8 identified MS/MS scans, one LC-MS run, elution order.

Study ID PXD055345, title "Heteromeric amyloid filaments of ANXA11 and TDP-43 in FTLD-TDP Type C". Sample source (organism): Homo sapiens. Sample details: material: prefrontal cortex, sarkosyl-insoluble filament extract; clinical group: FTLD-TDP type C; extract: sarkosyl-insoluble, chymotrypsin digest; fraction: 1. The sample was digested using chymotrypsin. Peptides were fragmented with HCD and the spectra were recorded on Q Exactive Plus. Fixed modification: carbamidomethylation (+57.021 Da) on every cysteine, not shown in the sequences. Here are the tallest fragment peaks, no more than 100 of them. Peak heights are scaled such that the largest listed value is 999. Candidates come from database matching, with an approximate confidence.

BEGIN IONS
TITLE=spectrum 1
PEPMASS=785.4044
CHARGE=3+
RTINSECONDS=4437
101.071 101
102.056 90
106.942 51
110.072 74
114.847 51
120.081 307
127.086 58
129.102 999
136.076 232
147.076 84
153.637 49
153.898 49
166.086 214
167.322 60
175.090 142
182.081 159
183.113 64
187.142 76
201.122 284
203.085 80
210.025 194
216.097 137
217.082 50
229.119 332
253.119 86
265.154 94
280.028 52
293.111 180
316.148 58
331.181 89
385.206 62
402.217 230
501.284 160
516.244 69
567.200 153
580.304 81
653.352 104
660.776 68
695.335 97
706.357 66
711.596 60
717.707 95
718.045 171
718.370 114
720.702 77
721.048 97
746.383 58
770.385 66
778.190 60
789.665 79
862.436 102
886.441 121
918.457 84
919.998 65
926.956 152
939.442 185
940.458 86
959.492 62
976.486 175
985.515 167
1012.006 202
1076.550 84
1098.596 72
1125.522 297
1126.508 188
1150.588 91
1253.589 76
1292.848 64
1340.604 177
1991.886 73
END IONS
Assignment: AMKAVENSSTAIGIRCKDGVVF selected as M+1
Assignment confidence: strong, 90%
Bonds covered: 8 of 21; Protein match: Proteasome subunit alpha type-3 (PSMA3, P25788); Species: Homo sapiens
Ion assignments: 120.081 = F immonium | 402.217 = b4+ | 166.086 = y1+ | 1012.006 = y19++ | 976.486 = y18++ | 718.045 = y20+++ isotope | 501.284 = b5+ | 926.956 = y17++ | 175.090 = a2+ | 862.436 = y16++ | 717.707 = y20+++ | 265.154 = y2+ | 1150.588 = y10+ | 102.056 = E immonium | 331.181 = b3+ | 918.457 = y17-NH3++ | 1076.550 = y9-NH3+ | 203.085 = b2+

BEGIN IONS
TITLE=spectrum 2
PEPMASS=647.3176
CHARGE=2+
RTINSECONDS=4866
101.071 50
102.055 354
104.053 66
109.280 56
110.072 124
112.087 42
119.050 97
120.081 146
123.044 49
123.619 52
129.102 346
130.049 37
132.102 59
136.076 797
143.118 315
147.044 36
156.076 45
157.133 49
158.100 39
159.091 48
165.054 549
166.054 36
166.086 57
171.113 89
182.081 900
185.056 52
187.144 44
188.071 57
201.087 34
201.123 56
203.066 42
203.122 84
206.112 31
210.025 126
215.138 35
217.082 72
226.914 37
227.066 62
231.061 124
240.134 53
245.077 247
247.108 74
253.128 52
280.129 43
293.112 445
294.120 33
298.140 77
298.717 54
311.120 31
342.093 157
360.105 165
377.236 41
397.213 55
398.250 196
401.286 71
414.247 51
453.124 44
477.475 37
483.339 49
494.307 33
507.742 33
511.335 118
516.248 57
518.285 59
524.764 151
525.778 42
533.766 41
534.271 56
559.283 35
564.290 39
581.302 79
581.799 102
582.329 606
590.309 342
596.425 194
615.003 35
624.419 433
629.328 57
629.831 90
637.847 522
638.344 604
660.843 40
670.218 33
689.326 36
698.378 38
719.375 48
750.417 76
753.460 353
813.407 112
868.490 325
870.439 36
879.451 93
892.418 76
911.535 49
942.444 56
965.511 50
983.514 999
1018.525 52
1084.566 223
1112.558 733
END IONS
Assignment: GLARLIEDN(+0.98)EY
Assignment confidence: very strong, 99%
Bonds covered: 8 of 10
Ion assignments: 983.514 = b9+ | 182.081 = y1+ | 136.076 = Y immonium | 1112.558 = b10+ | 293.112 = y2-H2O+ | 624.419 = b6+ | 102.055 = E immonium | 753.460 = b7+ | 868.490 = b8+ | 143.118 = a2+ | 245.077 = int. ED | 1084.566 = a10+ | 398.250 = b4+ | 596.425 = a6+ | 360.105 = int. EDN(+0.98) | 342.093 = int. EDN(+0.98)-H2O | 231.061 = int. DN(+0.98) | 511.335 = b5+ | 171.113 = b2+ | 217.082 = int. ED-CO | 227.066 = int. ED-H2O | 965.511 = b9-H2O+ | 483.339 = a5+ | 112.087 = R-NH3 immonium | 203.066 = int. DN(+0.98)-CO | 377.236 = b7++ | 670.218 = y5+ | 494.307 = b5-NH3+ | 311.120 = y2+

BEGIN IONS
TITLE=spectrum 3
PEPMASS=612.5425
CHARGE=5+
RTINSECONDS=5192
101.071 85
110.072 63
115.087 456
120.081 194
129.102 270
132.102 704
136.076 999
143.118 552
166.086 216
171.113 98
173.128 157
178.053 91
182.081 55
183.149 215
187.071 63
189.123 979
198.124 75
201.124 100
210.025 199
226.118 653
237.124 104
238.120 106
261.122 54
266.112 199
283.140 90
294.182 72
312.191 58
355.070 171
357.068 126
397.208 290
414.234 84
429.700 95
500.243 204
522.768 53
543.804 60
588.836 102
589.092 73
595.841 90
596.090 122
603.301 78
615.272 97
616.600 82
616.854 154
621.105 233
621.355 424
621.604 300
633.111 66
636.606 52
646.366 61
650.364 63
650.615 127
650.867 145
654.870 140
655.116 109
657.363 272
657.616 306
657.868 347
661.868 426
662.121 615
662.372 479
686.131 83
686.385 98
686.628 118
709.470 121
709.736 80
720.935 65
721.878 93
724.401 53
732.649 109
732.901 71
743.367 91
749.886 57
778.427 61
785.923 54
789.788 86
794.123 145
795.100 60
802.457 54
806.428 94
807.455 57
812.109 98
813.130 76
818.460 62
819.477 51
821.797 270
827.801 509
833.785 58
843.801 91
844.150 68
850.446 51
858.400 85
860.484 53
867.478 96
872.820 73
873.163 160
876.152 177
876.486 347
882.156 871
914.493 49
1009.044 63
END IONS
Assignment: DLRDDKDTIEKLKEKKLTPITYPQGL selected as M+1
Assignment confidence: very strong, 99%
Bonds covered: 13 of 25; Protein match: Ras-related C3 botulinum toxin substrate 1 (RAC1, P63000); Species: Homo sapiens
Ion assignments: 136.076 = Y immonium | 189.123 = y2+ | 882.156 = b22+++ | 132.102 = y1+ | 827.801 = b21+++ | 397.208 = y4-NH3+ | 500.243 = b4+ | 794.123 = b20+++ | 201.124 = a2+ | 171.113 = y2-H2O+ | 615.272 = b5+ | 429.700 = b7++ | 721.878 = b12++ | 743.367 = b6+ | 283.140 = int. PQG | 101.071 = Q immonium | 858.400 = b7+ | 414.234 = y4+ | 294.182 = int. LTP-H2O | 312.191 = int. LTP | 785.923 = b13++ | 850.446 = b14++ | 914.493 = b15++

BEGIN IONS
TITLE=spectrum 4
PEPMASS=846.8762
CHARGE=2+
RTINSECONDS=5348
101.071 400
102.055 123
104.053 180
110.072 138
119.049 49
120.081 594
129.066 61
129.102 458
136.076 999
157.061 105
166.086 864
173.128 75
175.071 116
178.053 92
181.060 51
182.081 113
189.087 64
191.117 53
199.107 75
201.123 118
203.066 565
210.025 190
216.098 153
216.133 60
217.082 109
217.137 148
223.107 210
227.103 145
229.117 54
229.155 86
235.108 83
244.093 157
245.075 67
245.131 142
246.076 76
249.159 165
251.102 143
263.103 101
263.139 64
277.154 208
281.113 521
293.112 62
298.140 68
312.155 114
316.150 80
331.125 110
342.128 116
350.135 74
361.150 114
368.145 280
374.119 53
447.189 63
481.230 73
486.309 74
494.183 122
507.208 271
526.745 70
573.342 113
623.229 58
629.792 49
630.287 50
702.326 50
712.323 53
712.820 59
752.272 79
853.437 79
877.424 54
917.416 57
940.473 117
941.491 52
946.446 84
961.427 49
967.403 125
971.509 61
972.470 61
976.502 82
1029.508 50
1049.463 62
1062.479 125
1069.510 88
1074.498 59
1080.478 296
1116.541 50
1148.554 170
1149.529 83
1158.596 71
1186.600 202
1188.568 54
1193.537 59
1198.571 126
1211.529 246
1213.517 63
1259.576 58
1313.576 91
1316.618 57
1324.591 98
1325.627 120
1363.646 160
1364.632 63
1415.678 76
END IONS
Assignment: YSQDEESKIMISDF selected as M+1
Assignment confidence: very strong, 99%
Bonds covered: 12 of 13; Protein match: Calcium/calmodulin-dependent protein kinase type 1D (CAMK1D, Q8IU85); Species: Homo sapiens
Ion assignments: 136.076 = Y immonium | 166.086 = y1+ | 120.081 = F immonium | 203.066 = int. SD | 281.113 = y2+ | 101.071 = Q immonium | 1080.478 = b9+ | 368.145 = y3+ | 1211.529 = b10+ | 223.107 = a2+ | 104.053 = M immonium | 244.093 = int. QD | 216.098 = int. SQ | 217.137 = int. IM-CO | 251.102 = b2+ | 245.131 = int. IM | 1198.571 = y10+ | 1062.479 = b9-H2O+ | 967.403 = b8+ | 102.055 = E immonium | 494.183 = b4+ | 201.123 = int. IS | 940.473 = y8+ | 175.071 = int. SD-CO | 361.150 = b3-H2O+ | 331.125 = int. SQD | 217.082 = int. ES | 263.103 = y2-H2O+ | 1324.591 = b11+ | 1313.576 = y11+ | 1069.510 = y9+ | 316.150 = int. ISD | 752.272 = b6+ | 853.437 = y7+ | 173.128 = int. IS-CO | 486.309 = int. KIMI | 350.135 = y3-H2O+ | 481.230 = y4+ | 526.745 = y9-NH3++ | 298.140 = int. ISD-H2O | 245.075 = int. DE | 189.087 = int. ES-CO | 447.189 = int. MISD | 216.133 = int. SK | 712.820 = y12-NH3++ | 1193.537 = b10-H2O+ | 623.229 = b5+ | 374.119 = int. DEE | 712.323 = y12-H2O++

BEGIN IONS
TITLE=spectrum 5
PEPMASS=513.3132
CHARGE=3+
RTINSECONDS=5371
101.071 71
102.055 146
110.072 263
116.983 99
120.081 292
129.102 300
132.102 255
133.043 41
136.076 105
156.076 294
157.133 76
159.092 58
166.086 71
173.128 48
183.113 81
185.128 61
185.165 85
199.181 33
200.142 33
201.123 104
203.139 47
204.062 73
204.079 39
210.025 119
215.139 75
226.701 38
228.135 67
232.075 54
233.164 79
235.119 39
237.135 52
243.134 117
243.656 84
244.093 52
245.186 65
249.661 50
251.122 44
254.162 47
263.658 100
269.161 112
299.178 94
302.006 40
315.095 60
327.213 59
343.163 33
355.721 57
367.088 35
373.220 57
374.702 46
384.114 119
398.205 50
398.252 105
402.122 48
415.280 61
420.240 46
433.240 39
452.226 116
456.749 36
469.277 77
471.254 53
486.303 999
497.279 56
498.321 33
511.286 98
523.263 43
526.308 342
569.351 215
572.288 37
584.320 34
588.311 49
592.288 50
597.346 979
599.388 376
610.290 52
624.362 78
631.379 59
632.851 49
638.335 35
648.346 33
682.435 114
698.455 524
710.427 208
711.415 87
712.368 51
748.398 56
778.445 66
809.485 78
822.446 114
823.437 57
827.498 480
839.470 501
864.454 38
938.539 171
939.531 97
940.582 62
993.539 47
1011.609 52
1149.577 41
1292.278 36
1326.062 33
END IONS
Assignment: RAVAQALEVIPRTL selected as M+1
Assignment confidence: very strong, 99%
Bonds covered: 9 of 13; Protein match: T-complex protein 1 subunit gamma (CCT3, P49368); Species: Homo sapiens
Ion assignments: 486.303 = y4+ | 597.346 = b6+ | 698.455 = y6+ | 839.470 = b8+ | 827.498 = y7+ | 599.388 = y5+ | 526.308 = b5+ | 132.102 = y1+ | 569.351 = a6+ | 710.427 = b7+ | 938.539 = b9+ | 102.055 = E immonium | 243.134 = int. LE | 822.446 = b8-NH3+ | 682.435 = a7+ | 398.252 = b4+ | 263.658 = b5++ | 299.178 = b6++ | 243.656 = y4++ | 809.485 = y7-H2O+ | 469.277 = y4-NH3+ | 157.133 = int. AL-CO | 215.139 = y2-H2O+ | 101.071 = Q immonium | 940.582 = y8+ | 185.128 = int. AL | 327.213 = b3+ | 355.721 = b7++ | 1011.609 = y9+ | 254.162 = int. PR | 420.240 = b8++

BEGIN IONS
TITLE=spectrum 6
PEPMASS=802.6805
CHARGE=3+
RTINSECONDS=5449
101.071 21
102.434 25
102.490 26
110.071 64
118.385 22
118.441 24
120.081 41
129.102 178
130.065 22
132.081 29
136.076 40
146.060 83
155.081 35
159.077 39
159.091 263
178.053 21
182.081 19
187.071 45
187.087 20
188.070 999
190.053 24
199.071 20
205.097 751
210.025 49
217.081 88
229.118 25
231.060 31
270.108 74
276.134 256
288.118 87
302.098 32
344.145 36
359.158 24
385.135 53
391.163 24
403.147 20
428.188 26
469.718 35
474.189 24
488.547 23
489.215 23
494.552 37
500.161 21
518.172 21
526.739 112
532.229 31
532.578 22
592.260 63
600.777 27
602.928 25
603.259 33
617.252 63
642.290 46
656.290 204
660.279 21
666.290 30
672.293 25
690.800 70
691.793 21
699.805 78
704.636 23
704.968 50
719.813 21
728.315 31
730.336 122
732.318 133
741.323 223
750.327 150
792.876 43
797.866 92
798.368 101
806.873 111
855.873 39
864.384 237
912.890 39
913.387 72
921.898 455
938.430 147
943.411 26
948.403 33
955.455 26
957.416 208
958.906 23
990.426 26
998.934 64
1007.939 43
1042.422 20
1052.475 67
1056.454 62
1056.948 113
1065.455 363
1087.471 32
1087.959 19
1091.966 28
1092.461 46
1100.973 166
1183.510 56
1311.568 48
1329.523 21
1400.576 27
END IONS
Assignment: SDREEIAHNMQSTLDDATDAW selected as M+1
Assignment confidence: very strong, 99%
Bonds covered: 15 of 20; Protein match: Stomatin (STOM, P27105); Species: Homo sapiens
Ion assignments: 205.097 = y1+ | 921.898 = b16++ | 1065.455 = b19++ | 159.091 = W immonium | 276.134 = y2+ | 864.384 = b15++ | 741.323 = b13-H2O++ | 957.416 = b17++ | 656.290 = b11++ | 1100.973 = b20++ | 750.327 = b13++ | 938.430 = b8+ | 730.336 = b6+ | 1056.948 = b19-NH3++ | 526.739 = b9++ | 806.873 = b14++ | 798.368 = b14-H2O++ isotope | 797.866 = b14-H2O++ | 217.081 = int. TD | 288.118 = int. DAT | 699.805 = b12++ | 270.108 = int. DAT-H2O | 913.387 = b16-NH3++ | 690.800 = b12-H2O++ | 1052.475 = b9+ | 110.071 = H immonium | 998.934 = b18-H2O++ | 592.260 = b10++ | 617.252 = b5+ | 1056.454 = b19-H2O++ | 1183.510 = b10+ | 1311.568 = b11+ | 1092.461 = b20-NH3++ | 187.071 = int. DA | 1007.939 = b18++ | 912.890 = b16-H2O++ | 159.077 = int. DA-CO | 855.873 = b15-NH3++ | 344.145 = int. LDD | 469.718 = b8++ | 948.403 = b17-H2O++ | 302.098 = int. DDA | 231.060 = int. DD | 1091.966 = b20-H2O++ | 229.118 = int. LD | 359.158 = int. ATDA | 391.163 = y3+ | 101.071 = Q immonium | 403.147 = int. DDAT | 187.087 = y1-H2O+ | 199.071 = int. TD-H2O

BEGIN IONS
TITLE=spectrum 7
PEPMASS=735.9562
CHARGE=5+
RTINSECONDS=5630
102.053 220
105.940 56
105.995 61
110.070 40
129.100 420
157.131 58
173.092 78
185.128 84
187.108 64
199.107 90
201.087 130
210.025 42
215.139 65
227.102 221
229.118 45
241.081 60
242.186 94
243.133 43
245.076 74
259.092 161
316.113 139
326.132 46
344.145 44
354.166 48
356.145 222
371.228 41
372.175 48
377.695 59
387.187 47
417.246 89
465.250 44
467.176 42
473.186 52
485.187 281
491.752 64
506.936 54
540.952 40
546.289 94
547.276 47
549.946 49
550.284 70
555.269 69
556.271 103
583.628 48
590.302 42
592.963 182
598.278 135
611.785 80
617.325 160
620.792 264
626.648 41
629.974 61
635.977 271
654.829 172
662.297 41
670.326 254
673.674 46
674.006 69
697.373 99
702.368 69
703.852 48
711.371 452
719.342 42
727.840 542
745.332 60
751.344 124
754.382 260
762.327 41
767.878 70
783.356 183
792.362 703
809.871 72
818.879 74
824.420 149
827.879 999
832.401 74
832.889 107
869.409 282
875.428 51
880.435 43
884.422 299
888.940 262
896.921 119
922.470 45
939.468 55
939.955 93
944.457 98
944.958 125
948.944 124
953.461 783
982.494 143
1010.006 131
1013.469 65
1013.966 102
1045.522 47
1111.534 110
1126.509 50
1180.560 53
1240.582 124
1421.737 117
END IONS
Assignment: LKEAGHGTQKEEIPEEELAEDVEEIDHAEREL selected as M+3
Assignment confidence: very strong, 99%
Bonds covered: 22 of 31; Protein match: Plasma membrane calcium-transporting ATPase 1 (ATP2B1, P20020); Species: Homo sapiens
Ion assignments: 827.879 = y14++ | 953.461 = b17++ | 792.362 = y13++ | 727.840 = y12++ | 711.371 = b13++ | 884.422 = y15++ | 869.409 = y7+ | 485.187 = int. PEEE | 635.977 = b17+++ | 620.792 = y10++ | 888.940 = b16++ | 754.382 = y6+ | 670.326 = y11++ | 356.145 = int. PEE | 227.102 = int. PE | 102.053 = E immonium | 783.356 = y13-H2O++ | 592.963 = b16+++ | 654.829 = b12++ | 259.092 = int. EE | 617.325 = y5+ | 824.420 = b15++ | 982.494 = y8+ | 316.113 = int. AED | 1010.006 = b18++ | 201.087 = int. EA | 944.958 = b17-H2O++ isotope | 948.944 = y16++ | 1240.582 = y10+ | 751.344 = y19+++ | 1421.737 = b13+ | 1111.534 = y9+ | 556.271 = y9++ | 1013.966 = y17++ isotope | 944.457 = b17-H2O++ | 546.289 = y4+ | 242.186 = b2+ | 199.107 = int. PE-CO | 417.246 = y3+ | 185.128 = int. LA | 611.785 = y10-H2O++ | 173.092 = int. EA-CO | 818.879 = y14-H2O++ | 245.076 = int. ED | 550.284 = b15+++ isotope | 702.368 = b13-H2O++ | 674.006 = b18+++ isotope | 1013.469 = y17++ | 491.752 = y8++ | 241.081 = int. EE-H2O | 377.695 = y6++ | 506.936 = b14+++ | 473.186 = int. EDVE | 1126.509 = y19++ | 549.946 = b15+++ | 372.175 = int. EEI | 354.166 = int. EEI-H2O | 1045.522 = b19++ | 387.187 = int. KEE | 326.132 = int. EDV-H2O | 673.674 = b18+++ | 229.118 = int. VE | 922.470 = b9+ | 344.145 = int. EDV | 243.133 = y2-H2O+ | 880.435 = b16-NH3++ | 590.302 = b11++ | 371.228 = b3+ | 110.070 = H immonium

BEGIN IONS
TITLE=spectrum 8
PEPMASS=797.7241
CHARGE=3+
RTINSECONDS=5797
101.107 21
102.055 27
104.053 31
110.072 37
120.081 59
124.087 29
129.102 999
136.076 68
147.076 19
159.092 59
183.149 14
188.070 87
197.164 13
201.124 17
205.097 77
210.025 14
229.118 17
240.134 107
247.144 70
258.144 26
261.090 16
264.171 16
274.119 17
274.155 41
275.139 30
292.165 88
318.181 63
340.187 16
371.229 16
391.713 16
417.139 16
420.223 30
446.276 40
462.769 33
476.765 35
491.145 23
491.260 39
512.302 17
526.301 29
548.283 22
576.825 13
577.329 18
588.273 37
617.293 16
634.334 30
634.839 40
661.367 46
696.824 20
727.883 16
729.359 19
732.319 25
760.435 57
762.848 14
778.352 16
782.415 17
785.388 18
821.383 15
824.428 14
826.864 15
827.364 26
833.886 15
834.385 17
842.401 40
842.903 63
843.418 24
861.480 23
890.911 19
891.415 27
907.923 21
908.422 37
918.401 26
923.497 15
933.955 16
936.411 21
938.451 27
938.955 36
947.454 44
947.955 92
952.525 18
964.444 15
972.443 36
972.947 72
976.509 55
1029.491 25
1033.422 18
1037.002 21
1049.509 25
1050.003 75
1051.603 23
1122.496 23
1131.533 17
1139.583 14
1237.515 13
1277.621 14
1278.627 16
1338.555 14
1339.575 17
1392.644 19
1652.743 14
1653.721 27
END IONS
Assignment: KYPIEH(+15.99)GIVTNWDDMEKIW selected as M+1
Assignment confidence: strong, 90%
Bonds covered: 10 of 18
Ion assignments: 292.165 = b2+ | 205.097 = y1+ | 1050.003 = y17++ | 972.947 = b16++ | 136.076 = Y immonium | 842.903 = b14++ | 318.181 = y2+ | 159.092 = W immonium | 274.155 = b2-H2O+ | 446.276 = y3+ | 634.839 = b11++ | 110.072 = H immonium | 908.422 = b15++ | 104.053 = M immonium | 275.139 = b2-NH3+ | 102.055 = E immonium | 918.401 = y7-H2O+ | 1122.496 = y8+ | 491.145 = int. DDME | 101.107 = a1+ | 1037.002 = b17++ | 936.411 = y7+ | 785.388 = b13++ | 1131.533 = y18++ | 834.385 = b14-NH3++ | 417.139 = int. WDD | 371.229 = int. EKI | 264.171 = a2+ | 340.187 = int. PIE | 727.883 = b12++ | 821.383 = y6+ | 964.444 = b16-NH3++ | 833.886 = b14-H2O++